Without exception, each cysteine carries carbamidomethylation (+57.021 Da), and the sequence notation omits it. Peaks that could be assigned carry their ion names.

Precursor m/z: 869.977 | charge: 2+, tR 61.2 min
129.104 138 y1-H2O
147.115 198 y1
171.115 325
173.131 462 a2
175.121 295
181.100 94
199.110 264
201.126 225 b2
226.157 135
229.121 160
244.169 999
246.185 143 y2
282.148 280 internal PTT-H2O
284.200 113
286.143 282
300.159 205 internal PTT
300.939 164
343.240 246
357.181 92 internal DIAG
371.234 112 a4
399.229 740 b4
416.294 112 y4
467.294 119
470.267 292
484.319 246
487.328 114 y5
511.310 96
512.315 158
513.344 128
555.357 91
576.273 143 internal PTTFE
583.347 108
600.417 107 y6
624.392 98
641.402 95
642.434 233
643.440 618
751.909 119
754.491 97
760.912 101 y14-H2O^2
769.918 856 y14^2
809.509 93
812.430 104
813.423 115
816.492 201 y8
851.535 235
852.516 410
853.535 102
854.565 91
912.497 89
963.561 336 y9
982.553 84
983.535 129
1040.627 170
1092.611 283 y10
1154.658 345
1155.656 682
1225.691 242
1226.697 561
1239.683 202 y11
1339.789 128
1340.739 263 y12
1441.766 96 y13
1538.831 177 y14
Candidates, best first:
- TVPTTFEFTDIAGIVK (firm, 99%)
PTMs: none; Theoretical neutral mass: 1737.9189 Da; Backbone bonds with an ion: 12 of 15; From protein: Ribosome-binding ATPase YchF (ychF, A0AAW9KBN5); Location: 63-78; Organism: Carnobacterium maltaromaticum; Measured neutral mass: 1737.939 Da
Probable co-eluting peptide: LGLDLANGEVLQAVVPK (2+, m/z 868.52): 171.115 is b2; 244.169 is y2; 284.200 is b3; 343.240 is y3; 512.315 is b5; 513.344 is y5; 641.402 is y6; 754.491 is y7

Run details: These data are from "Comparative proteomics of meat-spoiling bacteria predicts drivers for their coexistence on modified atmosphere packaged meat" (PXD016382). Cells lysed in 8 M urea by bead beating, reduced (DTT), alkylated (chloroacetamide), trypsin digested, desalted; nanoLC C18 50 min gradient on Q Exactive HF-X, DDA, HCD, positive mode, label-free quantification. Conditions of this sample: material: bacterial cells; medium: meat simulation medium; time: exponential growth phase. Peptides were produced with trypsin as the protease. Which instrument and fragmentation? Q Exactive HF-X and HCD.